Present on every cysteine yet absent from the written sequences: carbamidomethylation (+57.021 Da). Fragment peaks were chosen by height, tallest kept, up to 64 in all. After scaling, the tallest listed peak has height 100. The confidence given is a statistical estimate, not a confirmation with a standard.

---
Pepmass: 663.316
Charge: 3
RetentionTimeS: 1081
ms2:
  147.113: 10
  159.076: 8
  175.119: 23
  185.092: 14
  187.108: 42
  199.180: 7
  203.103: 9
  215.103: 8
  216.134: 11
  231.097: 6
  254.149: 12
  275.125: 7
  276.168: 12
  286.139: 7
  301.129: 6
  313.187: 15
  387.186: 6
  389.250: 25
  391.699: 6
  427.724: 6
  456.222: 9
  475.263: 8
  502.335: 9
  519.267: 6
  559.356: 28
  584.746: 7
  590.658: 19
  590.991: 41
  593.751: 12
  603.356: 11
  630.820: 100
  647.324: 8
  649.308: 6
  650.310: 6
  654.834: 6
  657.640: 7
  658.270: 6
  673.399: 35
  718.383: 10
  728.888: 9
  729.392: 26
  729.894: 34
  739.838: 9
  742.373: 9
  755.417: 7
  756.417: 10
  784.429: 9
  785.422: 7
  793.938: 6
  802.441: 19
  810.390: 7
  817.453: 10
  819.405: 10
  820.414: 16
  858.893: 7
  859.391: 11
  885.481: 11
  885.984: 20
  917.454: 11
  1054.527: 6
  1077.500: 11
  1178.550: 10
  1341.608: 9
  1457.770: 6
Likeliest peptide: GTLTHHYTCDENGLITR
Match confidence: 0.99
Close rivals: none in contention
Modified residues: only the fixed ones
Cleavages seen: 13 of 16
Protein match: Ni/Fe hydrogenase subunit alpha (DNK57_05510, A0A842YQQ1)
Protein positions: 376-392
Annotated peaks: 175.12 y1; 276.17 y2; 389.25 y3; 502.34 y4; 559.36 y5; 673.40 y6; 802.44 y7; 1077.50 y9; 1178.55 y10; 1341.61 y11; 739.84 y12^2; 858.89 y14^2; 159.08 b2; 647.32 b6; 810.39 b7; 456.22 b8^2; 593.75 b10^2; 658.27 b11^2; 784.43 y7-H2O; 785.42 y7-NH3; 254.15 b3-H2O; 584.75 b10-H2O^2; 657.64 parent-NH3^3; 859.39 y14^2 isotope

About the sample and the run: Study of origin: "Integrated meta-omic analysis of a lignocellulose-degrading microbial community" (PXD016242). A cellulose-degrading, methane-producing microbial consortium (SEM1b) enriched from a biogas reactor was grown on spruce cellulose and sampled over its life cycle at eight time points in triplicate flasks. Metaproteomics, with metatranscriptomics and metabolomics, was used to estimate absolute protein and RNA levels and protein-to-RNA ratios per population over time. Conditions of this sample: organism: SEM1b microbial consortium (Ruminiclostridium thermocellum, Coprothermobacter proteolyticus, Methanothermobacter thermautotrophicus and others); material: cells from culture; medium: spruce cellulose medium; time: 23 h. Enzymatic digestion was performed using trypsin. Mass spectrometer: Q Exactive. Fragmentation method: HCD.